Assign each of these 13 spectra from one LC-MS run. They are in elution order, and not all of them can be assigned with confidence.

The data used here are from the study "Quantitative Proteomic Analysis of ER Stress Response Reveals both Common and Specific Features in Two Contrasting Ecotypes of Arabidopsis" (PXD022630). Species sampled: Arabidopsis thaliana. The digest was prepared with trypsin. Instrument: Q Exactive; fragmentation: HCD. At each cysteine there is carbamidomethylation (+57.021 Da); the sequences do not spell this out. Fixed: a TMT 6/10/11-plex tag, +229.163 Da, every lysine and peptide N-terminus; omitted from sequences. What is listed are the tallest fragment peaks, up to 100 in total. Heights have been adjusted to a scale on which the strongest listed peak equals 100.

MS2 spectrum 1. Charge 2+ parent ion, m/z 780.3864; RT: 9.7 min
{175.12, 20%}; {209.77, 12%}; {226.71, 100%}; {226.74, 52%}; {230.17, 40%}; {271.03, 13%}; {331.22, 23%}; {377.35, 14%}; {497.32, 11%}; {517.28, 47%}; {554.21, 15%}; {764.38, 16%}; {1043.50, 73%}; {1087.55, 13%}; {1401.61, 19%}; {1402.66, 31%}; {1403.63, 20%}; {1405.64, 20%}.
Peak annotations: none
Likeliest peptide: unidentified
Observed mass: 1558.758 Da

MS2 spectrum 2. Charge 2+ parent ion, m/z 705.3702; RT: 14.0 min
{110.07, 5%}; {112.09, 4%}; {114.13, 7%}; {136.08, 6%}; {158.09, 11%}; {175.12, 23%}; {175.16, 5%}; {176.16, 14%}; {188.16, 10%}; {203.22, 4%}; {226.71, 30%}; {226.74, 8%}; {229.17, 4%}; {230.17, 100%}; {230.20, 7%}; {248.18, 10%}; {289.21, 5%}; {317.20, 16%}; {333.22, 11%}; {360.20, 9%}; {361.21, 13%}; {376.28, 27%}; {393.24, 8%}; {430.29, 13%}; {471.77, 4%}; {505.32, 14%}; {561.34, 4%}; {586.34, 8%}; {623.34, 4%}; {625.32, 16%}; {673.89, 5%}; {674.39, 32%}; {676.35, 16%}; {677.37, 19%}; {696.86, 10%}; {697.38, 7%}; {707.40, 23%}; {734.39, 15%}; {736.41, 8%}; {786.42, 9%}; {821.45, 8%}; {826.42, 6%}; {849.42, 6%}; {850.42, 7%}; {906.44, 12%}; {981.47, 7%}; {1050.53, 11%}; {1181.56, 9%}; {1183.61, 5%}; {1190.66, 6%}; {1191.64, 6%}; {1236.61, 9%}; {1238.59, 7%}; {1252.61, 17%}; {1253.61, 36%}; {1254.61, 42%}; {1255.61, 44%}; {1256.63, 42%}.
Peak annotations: 376.28 [y1], 505.32 [y2], 677.37 [y4], 734.39 [y5], 849.42 [y6], 317.20 [b1], 430.29 [b2], 676.35 [b4], 289.21 [a1], 696.86 [prec-17^2+], 230.17 [whole tag], 850.42 [y6 iso1]
Likeliest peptide: SLMDGGDEK
Probability: 0.90
Lower-ranked matches: none in contention
Formula: C53[13C]8H102N12[15N]2O21S; Observed mass: 1408.726 Da; Order taken from the database: G6-D7

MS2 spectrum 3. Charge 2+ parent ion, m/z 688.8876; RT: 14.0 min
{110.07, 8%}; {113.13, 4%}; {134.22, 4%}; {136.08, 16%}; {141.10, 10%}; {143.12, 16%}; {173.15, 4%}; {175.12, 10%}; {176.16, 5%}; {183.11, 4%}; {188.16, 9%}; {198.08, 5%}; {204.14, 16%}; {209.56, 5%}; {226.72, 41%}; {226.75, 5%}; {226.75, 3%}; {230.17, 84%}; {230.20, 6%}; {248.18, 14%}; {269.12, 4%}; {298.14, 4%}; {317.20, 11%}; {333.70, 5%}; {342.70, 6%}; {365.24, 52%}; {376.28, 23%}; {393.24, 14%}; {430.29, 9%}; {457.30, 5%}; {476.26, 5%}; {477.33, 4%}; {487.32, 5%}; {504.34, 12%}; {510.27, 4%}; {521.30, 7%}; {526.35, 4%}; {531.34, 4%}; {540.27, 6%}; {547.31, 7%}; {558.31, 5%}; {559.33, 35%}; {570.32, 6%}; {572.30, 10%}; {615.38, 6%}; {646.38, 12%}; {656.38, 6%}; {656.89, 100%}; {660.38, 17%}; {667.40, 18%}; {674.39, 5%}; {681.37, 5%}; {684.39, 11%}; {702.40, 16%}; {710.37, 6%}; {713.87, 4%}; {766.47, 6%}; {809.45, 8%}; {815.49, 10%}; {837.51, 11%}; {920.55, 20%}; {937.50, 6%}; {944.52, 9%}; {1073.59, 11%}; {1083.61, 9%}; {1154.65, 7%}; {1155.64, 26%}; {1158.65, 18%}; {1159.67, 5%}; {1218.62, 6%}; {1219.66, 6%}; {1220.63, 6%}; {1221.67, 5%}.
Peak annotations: 376.28 [y1], 504.34 [y2], 667.40 [y3], 766.47 [y4], 837.51 [y5], 393.24 [b1], 540.27 [b2], 710.37 [b4], 920.55 [y6-64], 547.31 [b3-64], 646.38 [b4-64], 809.45 [b5-64], 937.50 [b6-64], 365.24 [a1], 656.89 [prec-64^2+], 136.08 [imm(Y)], 230.17 [whole tag]
Likeliest peptide: YM[Oxidation]AVYQK
Probability: 0.90
Lower-ranked matches: none in contention
Formula: C58[13C]8H103N11[15N]2O16S; Observed mass: 1375.761 Da; Order taken from the database: none

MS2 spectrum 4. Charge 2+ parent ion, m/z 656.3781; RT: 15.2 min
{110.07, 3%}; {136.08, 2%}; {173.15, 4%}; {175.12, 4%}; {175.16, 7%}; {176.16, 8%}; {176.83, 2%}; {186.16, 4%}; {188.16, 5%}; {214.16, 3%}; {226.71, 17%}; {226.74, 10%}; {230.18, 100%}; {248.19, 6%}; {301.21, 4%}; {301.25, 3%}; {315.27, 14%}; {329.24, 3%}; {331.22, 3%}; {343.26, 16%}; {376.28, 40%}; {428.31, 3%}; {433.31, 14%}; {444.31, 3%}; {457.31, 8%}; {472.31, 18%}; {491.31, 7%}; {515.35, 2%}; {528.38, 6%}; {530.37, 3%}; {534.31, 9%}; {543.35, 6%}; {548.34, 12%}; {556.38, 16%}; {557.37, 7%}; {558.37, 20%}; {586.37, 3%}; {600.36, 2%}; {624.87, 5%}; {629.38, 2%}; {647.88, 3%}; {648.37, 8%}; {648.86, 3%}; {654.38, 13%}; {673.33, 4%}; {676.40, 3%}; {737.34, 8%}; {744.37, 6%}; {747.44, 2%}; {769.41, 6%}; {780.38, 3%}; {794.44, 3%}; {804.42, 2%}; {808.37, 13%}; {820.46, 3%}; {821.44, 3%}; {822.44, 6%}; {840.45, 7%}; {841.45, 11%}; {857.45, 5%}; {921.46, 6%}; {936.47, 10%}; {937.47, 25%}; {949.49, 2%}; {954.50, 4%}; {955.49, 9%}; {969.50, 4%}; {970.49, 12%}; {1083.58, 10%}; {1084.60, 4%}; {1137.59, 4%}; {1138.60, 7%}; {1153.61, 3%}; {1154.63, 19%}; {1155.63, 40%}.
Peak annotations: 376.28 [y1], 491.31 [y2], 654.38 [y3], 769.41 [y4], 840.45 [y5], 969.50 [y6], 343.26 [b1], 472.31 [b2], 543.35 [b3], 821.44 [b5], 936.47 [b6], 822.44 [y5-18], 315.27 [a1], 444.31 [a2], 515.35 [a3], 647.88 [prec-17^2+], 136.08 [imm(Y)], 230.18 [whole tag]
Likeliest peptide: LEADYDK
Probability: 0.95
Lower-ranked matches: none in contention
Formula: C53[13C]8H96N10[15N]2O19; Observed mass: 1310.742 Da; Order taken from the database: none

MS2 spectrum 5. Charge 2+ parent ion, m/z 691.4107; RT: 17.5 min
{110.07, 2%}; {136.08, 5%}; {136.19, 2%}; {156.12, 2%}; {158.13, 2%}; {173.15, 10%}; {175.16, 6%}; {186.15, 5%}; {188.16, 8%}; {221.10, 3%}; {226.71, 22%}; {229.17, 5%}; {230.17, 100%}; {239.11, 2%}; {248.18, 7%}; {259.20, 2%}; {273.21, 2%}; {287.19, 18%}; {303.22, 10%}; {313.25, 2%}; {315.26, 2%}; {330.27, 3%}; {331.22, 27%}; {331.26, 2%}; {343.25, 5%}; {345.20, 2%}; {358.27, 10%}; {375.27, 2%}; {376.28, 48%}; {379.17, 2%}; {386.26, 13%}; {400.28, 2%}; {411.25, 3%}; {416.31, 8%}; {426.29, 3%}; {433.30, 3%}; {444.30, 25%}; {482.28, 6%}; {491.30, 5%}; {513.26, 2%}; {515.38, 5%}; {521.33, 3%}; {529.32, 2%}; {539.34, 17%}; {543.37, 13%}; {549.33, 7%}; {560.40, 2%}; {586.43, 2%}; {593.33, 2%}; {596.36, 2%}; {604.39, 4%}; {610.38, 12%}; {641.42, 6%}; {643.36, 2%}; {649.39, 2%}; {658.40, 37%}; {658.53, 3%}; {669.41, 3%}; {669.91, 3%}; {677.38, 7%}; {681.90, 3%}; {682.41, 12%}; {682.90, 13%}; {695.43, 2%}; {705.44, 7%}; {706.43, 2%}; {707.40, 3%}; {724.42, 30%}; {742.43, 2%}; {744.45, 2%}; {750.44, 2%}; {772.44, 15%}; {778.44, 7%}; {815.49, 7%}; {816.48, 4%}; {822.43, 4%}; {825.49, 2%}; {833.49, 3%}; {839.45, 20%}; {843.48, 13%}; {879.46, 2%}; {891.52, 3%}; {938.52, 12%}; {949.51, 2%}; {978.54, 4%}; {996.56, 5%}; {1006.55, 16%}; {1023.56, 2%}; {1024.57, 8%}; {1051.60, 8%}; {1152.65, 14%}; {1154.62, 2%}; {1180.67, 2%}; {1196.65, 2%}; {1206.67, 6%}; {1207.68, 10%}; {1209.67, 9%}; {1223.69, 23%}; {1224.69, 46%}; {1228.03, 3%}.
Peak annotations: 376.28 [y1], 539.34 [y2], 610.38 [y3], 724.42 [y4], 839.45 [y5], 938.52 [y6], 1051.60 [y7], 331.22 [b1], 444.30 [b2], 543.37 [b3], 658.40 [b4], 772.44 [b5], 843.48 [b6], 1006.55 [b7], 358.27 [y1-18], 521.33 [y2-18], 707.40 [y4-17], 426.29 [b2-18], 303.22 [a1], 416.31 [a2], 515.38 [a3], 744.45 [a5], 815.49 [a6], 978.54 [a7], 682.41 [prec-18^2+], 682.90 [prec-17^2+], 136.08 [imm(Y)], 230.17 [whole tag]
Likeliest peptide: TLVDNAYK
Probability: 0.90
Lower-ranked matches: none in contention
Formula: C57[13C]8H106N12[15N]2O18; Observed mass: 1380.807 Da; Order taken from the database: none

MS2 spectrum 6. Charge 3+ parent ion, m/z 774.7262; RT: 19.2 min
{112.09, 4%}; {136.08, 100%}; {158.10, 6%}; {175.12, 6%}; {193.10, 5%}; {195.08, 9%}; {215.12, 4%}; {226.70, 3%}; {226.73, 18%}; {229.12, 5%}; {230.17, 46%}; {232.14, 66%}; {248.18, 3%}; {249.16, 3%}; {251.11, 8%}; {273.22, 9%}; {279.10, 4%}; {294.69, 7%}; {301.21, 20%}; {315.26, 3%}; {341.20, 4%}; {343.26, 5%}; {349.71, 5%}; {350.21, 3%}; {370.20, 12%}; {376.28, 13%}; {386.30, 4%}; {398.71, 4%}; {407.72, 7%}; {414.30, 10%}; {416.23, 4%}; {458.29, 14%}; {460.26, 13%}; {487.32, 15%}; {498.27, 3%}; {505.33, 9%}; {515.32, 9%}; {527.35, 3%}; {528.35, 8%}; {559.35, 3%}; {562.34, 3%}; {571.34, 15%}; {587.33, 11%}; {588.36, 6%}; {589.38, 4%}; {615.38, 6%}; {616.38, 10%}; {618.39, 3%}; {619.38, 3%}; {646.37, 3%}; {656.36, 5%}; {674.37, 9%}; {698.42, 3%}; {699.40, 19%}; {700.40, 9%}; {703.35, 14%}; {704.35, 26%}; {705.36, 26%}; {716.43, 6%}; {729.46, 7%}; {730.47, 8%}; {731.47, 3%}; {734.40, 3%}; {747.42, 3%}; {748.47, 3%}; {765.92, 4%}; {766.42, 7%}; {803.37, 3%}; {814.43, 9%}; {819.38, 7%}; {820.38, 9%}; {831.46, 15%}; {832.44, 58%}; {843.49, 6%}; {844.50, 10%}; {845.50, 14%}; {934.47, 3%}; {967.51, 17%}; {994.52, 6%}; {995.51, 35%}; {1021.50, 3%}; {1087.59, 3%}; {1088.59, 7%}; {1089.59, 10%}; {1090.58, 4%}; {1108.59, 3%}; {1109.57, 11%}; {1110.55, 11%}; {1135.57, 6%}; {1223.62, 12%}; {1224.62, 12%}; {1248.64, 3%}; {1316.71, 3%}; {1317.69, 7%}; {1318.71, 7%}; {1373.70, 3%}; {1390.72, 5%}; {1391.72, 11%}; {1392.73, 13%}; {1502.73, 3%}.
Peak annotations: none
Likeliest peptide: no reliable match
Observed mass: 2321.157 Da

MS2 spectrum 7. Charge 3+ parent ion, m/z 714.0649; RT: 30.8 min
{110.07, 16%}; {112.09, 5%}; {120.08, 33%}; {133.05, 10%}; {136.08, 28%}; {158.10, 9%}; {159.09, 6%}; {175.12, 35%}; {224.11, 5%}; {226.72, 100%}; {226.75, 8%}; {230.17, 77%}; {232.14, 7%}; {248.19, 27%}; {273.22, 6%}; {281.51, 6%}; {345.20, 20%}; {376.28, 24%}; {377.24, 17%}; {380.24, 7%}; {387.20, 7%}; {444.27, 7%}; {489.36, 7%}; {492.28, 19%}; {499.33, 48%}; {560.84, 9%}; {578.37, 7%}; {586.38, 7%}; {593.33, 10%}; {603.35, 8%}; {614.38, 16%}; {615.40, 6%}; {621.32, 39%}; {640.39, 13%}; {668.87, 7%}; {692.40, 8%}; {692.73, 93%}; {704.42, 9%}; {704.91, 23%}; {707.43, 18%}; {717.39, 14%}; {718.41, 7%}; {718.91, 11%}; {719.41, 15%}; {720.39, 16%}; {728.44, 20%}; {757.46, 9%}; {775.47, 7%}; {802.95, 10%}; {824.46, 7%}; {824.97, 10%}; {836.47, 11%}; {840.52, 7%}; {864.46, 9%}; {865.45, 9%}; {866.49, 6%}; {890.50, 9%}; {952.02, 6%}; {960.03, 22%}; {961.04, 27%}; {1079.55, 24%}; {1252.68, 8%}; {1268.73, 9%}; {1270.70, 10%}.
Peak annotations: 175.12 [y1], 824.97 [y12^2+], 345.20 [b1], 492.28 [b2], 621.32 [b3], 865.45 [b5], 1079.55 [b7], 718.91 [b8^2+], 802.95 [b10^2+], 158.10 [y1-17], 640.39 [y6-64], 593.33 [a3], 692.73 [prec-64^3+], 112.09 [imm(R-17)], 120.08 [imm(F)], 230.17 [whole tag], 719.41 [b8^2+ iso1]
Likeliest peptide: DFEPFVDKPALTM[Oxidation]R
Probability: 0.90
Lower-ranked matches: none in contention
Formula: C92[13C]8H156N20[15N]2O27S; Observed mass: 2139.173 Da; Order taken from the database: P4-F5, V6-D7, P9-A10, L11-M13

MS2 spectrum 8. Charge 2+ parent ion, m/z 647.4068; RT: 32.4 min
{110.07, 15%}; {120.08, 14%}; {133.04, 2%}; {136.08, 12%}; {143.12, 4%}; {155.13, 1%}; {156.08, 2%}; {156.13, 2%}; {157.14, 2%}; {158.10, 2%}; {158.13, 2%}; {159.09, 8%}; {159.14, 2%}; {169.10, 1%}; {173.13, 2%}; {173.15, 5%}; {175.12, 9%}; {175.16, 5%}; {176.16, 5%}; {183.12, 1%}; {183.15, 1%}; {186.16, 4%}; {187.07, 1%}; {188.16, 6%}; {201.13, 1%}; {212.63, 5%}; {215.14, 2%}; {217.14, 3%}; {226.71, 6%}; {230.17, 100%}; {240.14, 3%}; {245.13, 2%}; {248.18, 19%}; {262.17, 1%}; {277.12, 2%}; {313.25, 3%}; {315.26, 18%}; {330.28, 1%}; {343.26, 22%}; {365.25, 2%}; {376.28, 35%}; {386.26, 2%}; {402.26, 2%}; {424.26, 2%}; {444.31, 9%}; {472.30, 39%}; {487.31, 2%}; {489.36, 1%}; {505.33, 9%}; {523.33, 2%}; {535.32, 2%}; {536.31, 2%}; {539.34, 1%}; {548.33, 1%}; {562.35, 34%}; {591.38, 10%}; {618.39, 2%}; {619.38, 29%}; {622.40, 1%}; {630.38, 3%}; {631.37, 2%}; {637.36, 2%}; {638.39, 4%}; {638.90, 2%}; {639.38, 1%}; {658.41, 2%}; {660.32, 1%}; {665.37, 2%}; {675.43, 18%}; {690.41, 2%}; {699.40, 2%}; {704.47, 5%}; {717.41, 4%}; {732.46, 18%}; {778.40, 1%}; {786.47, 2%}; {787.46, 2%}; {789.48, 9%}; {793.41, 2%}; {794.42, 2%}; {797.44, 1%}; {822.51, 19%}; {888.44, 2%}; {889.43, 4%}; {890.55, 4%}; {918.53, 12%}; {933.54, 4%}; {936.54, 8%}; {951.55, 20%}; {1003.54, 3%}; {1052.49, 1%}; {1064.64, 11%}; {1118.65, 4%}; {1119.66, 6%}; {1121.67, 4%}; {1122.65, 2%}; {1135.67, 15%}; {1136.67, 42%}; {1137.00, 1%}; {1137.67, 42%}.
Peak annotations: 376.28 [y1], 505.33 [y2], 562.35 [y3], 675.43 [y4], 822.51 [y5], 951.55 [y6], 343.26 [b1], 472.30 [b2], 619.38 [b3], 732.46 [b4], 789.48 [b5], 918.53 [b6], 487.31 [y2-18], 658.41 [y4-17], 933.54 [y6-18], 315.26 [a1], 444.31 [a2], 591.38 [a3], 704.47 [a4], 638.90 [prec-17^2+], 187.07 [int. GE], 277.12 [int. EF], 120.08 [imm(F)], 230.17 [whole tag]
Likeliest peptide: LEFLGEK
Probability: 0.95
Lower-ranked matches: none in contention
Formula: C55[13C]8H102N10[15N]2O16; Observed mass: 1292.799 Da; Order taken from the database: none

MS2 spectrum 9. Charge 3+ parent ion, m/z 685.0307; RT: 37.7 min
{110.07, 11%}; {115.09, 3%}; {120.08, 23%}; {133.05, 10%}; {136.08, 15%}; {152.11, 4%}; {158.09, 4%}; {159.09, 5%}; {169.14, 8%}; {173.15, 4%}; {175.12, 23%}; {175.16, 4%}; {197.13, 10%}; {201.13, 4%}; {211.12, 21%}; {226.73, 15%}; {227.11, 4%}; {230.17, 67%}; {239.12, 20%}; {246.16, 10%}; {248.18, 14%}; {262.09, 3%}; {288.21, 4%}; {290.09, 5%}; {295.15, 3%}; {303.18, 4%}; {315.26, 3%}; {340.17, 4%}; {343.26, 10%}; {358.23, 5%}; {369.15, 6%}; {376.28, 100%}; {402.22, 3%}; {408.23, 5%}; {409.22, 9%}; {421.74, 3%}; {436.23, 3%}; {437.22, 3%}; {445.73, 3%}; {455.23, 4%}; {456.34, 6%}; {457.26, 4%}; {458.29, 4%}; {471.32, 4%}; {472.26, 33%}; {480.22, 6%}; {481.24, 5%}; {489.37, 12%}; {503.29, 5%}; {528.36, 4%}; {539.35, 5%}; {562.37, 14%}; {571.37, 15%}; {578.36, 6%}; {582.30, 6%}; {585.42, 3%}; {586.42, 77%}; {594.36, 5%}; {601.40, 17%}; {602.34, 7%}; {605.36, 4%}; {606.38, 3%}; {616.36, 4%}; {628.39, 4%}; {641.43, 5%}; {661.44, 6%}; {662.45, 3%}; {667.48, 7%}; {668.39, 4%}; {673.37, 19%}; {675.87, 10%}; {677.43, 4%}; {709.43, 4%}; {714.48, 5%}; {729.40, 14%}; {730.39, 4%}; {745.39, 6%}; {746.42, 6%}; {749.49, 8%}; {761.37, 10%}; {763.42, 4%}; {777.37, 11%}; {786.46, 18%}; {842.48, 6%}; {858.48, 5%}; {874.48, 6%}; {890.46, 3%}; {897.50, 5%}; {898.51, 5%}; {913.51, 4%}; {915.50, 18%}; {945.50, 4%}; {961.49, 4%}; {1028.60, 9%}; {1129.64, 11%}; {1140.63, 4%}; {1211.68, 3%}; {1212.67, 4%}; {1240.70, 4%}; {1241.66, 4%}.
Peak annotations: none
Likeliest peptide: no peptide assigned
Observed mass: 2052.070 Da

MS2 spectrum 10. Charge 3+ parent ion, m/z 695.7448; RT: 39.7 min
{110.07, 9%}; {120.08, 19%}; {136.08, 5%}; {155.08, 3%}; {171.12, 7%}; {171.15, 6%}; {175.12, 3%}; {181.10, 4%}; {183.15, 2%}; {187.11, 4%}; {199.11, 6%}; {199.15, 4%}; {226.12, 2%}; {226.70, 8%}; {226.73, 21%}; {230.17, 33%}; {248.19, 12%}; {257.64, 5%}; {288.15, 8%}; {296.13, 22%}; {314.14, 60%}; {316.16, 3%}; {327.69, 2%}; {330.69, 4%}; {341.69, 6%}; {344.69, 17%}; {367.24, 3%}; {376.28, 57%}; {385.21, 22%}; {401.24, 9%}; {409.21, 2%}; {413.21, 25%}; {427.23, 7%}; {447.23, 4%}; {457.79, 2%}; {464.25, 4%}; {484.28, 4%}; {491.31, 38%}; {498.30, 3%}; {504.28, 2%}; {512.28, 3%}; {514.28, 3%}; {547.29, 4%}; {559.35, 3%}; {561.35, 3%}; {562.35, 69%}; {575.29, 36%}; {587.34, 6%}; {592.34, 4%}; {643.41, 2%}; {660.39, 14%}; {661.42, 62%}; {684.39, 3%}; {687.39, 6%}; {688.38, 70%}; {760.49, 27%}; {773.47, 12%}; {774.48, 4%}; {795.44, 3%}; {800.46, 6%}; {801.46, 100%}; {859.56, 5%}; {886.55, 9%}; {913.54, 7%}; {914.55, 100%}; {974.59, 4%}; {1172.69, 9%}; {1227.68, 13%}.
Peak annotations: none
Likeliest peptide: unidentified
Observed mass: 2084.213 Da

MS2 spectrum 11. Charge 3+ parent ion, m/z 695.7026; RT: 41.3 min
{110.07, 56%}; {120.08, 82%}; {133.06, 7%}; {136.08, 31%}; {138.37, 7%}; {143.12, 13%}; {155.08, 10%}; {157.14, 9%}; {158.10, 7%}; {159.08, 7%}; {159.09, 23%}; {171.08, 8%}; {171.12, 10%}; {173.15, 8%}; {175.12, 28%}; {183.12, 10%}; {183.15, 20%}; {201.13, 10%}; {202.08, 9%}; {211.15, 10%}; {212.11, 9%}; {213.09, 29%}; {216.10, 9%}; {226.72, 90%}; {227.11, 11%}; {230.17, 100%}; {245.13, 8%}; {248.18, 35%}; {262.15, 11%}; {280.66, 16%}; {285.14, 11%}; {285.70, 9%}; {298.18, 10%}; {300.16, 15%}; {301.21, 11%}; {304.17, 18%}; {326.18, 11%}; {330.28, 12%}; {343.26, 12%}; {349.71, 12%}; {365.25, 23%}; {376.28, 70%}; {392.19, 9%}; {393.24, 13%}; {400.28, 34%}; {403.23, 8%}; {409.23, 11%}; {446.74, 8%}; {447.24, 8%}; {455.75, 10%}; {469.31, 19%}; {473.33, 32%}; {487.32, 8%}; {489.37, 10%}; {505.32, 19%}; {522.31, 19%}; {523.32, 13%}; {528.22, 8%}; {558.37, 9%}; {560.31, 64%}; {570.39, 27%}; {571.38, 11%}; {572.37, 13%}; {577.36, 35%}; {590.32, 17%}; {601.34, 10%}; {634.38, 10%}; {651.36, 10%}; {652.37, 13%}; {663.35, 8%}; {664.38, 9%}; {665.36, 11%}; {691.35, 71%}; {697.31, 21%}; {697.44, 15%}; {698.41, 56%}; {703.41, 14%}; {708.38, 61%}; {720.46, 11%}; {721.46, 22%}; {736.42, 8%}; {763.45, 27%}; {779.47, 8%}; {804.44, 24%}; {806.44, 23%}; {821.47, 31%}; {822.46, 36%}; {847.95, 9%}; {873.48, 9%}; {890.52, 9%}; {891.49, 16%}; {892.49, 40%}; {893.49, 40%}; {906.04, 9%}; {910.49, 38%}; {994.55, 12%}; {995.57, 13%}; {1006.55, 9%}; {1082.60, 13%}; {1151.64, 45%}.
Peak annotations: none
Likeliest peptide: unknown
Observed mass: 2084.086 Da

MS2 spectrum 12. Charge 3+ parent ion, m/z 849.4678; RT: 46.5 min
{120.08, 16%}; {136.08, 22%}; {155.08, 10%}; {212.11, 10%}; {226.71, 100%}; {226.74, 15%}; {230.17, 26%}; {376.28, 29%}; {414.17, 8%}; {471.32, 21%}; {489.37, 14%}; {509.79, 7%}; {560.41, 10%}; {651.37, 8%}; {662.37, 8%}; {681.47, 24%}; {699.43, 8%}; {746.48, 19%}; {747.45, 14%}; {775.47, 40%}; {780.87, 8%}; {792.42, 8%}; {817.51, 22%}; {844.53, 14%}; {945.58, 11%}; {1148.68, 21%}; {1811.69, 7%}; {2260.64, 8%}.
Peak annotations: none
Likeliest peptide: unidentified
Observed mass: 2545.382 Da

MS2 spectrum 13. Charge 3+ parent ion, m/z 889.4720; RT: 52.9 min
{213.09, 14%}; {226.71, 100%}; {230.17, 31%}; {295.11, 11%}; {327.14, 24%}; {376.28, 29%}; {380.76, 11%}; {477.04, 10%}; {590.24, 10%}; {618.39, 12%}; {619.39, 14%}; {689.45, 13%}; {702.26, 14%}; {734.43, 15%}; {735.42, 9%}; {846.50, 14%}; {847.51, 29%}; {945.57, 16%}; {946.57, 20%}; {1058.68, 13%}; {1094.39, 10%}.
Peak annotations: none
Likeliest peptide: no peptide assigned
Observed mass: 2665.394 Da